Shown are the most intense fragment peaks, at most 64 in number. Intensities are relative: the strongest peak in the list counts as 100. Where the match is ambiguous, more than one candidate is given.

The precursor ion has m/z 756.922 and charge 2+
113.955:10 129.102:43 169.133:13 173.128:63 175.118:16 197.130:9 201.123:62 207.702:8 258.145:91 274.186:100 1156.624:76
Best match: TVGVPVSDKVAADVR 0.90
Modified residues: none
Chemical formula: C65H113N19O22
Share of listed intensity explained: 87%
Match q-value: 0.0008
Observed mass: 1511.829 Da
Matched peaks: [(169.133, "int. VP-28"), (173.128, "a2"), (175.118, "y1"), (197.130, "int. VP"), (201.123, "b2"), (258.145, "b3"), (274.186, "y2"), (1156.624, "y11")]

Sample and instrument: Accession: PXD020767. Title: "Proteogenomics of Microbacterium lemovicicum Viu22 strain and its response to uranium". Species sampled: Microbacterium sp. LEw-1055. The sample: strain: Viu22. The protease used was trypsin. Data acquired on Q Exactive HF.